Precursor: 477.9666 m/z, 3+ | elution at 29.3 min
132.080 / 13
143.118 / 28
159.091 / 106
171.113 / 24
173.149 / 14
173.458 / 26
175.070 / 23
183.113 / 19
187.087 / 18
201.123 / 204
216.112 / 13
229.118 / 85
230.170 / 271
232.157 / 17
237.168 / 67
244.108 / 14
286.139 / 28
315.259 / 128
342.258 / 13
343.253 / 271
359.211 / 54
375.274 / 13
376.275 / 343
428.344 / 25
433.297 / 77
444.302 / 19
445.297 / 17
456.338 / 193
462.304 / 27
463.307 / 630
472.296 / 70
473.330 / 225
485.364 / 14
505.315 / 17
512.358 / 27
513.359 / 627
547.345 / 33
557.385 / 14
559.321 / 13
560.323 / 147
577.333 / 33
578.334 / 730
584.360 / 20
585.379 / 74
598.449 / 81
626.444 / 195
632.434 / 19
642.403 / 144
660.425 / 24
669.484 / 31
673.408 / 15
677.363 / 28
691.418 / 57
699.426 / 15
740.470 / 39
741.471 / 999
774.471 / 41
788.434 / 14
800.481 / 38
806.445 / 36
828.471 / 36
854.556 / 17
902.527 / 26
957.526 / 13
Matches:
1) [TMT6plex]-IIGIDIDSK[TMT6plex] (confidence 0.99)
Modified residues: a TMT 6/10/11-plex tag on the N-terminus and a TMT 6/10/11-plex tag on K9
Theoretical neutral mass: 1430.8750 Da
Error: +2.1 ppm
Share of listed intensity explained: 78%
Bonds covered: 8 of 8
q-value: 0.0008
Neutral mass: 1430.878 Da
Residues whose order the peaks leave open: none
Matched peaks:
143.12	int(IG-CO)
171.11	int(IG)
201.12	int(ID-CO)
229.12	int(ID)
230.17	whole tag
232.16	y2^2
286.14	int(GID)
315.26	a1
343.25	b1
376.28	y1
428.34	a2
445.30	y2-H2O
456.34	b2
463.31	y2
485.36	a3
513.36	b3
560.32	y3-H2O
578.33	y3
598.45	a4
626.44	b4
673.41	y4-H2O
691.42	y4
741.47	b5
788.43	y5-H2O
806.45	y5
854.56	b6

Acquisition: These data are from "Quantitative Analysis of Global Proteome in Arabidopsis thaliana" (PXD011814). Sample from Arabidopsis thaliana. Conditions of this sample: material: seedling. Protease: trypsin. Peptides were fragmented with HCD and the spectra were recorded on Q Exactive.